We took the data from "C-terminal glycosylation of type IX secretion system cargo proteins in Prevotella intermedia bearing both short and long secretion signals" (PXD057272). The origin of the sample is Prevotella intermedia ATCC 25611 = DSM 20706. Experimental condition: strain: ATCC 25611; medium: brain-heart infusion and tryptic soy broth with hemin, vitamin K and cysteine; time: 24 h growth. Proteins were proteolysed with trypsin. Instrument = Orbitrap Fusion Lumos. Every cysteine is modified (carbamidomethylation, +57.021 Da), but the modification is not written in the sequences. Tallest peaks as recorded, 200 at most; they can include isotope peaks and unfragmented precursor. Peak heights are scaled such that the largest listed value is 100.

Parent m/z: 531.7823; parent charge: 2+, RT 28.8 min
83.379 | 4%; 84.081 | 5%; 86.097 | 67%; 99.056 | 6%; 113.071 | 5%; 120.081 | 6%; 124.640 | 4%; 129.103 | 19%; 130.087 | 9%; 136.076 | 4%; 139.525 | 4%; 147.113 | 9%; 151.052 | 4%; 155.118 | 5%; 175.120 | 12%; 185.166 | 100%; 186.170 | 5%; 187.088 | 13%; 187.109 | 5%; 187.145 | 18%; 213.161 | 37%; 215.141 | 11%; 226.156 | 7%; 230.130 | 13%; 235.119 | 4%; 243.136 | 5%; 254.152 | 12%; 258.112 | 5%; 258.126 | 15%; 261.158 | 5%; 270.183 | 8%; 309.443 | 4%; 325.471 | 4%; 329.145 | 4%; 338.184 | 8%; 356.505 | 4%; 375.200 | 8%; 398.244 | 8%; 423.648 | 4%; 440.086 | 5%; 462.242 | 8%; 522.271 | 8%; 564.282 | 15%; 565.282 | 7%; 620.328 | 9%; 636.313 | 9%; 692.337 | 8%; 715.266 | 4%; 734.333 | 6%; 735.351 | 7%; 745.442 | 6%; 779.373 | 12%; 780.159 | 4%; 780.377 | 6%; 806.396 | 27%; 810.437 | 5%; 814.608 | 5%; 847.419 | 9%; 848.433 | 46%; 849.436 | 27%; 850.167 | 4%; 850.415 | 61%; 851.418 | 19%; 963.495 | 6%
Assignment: VIAE(me)NFNGGK (confidence 0.90)
Modified residues: methylation on E4 | Chemical formula: C47H75N13O15 | Monoisotopic mass: 1061.5506 Da | Precursor mass error: -0.5 ppm | Backbone bonds with an ion: 8 of 9 | From protein: Outer membrane lipoprotein Omp28 (PI172_0079, A0AAD1F679) | Position in protein: 79-88 | Order not shown by the fragments: none
Marked peaks: 147.113 y1 | 261.158 y3 | 375.200 y4 | 522.271 y5 | 636.313 y6 | 779.373 y7 | 850.415 y8 | 963.495 y9 | 213.161 b2 | 129.103 y1-H2O | 130.087 y1-NH3 | 187.109 y2-NH3 | 185.166 a2 | 258.112 E(me)N internal | 329.145 AE(me)N internal | 84.081 imm K-NH3 | 86.097 imm L/I | 120.081 imm F | 186.170 a2 13C | 780.377 y7 13C | 851.418 y8 13C